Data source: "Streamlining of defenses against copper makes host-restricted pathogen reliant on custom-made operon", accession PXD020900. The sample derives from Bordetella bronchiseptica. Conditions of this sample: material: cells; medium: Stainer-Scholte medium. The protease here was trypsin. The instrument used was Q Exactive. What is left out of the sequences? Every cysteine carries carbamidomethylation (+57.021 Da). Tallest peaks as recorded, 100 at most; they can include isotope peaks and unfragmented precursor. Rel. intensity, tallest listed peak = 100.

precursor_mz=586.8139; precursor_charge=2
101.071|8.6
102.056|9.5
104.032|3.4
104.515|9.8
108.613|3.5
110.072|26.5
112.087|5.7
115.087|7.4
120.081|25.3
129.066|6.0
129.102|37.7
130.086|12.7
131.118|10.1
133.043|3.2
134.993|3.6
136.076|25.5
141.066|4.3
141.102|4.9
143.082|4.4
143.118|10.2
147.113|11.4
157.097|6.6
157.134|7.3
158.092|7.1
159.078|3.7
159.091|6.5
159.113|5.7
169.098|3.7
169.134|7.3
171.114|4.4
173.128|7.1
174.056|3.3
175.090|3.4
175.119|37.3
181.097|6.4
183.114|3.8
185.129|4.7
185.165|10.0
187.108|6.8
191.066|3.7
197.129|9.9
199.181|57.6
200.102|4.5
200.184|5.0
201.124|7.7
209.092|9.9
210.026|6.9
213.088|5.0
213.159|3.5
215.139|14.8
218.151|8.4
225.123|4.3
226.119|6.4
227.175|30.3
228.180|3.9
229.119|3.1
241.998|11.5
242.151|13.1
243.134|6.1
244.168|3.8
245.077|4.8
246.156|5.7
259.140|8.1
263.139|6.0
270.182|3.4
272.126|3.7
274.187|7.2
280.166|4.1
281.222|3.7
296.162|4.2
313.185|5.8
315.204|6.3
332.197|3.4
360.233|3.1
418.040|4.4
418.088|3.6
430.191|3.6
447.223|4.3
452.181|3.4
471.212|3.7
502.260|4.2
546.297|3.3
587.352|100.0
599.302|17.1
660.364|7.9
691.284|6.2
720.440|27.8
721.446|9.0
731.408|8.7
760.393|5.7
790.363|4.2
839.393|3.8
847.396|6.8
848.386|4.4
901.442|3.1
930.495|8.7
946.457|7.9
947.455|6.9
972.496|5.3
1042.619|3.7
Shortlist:
1. IIVGVDEDNKA | 99%
PTMs: none | Chemical formula: C50H85N13O19 | Calculated monoisotopic mass: 1171.6085 Da | Mass error: +4.1 ppm | Matched intensity: 18% | Bonds covered: 7 of 10 | Source protein: Ubiquinol-cytochrome c reductase iron-sulfur subunit (petA, A0ABR4RLA9) | Residues: 203-213 | Species: Bordetella bronchiseptica | Neutral mass: 1171.613 Da
Peak assignments:
a2	199.181
b2	227.175
imm E	102.056
y2	218.151
y9	946.457
y2-NH3	201.124
y9 iso1	947.455
y8	847.396
y6	691.284
a2 iso1	200.184
y4	447.223
y7	790.363
b2 iso1	228.180
y4-NH3	430.191
y3	332.197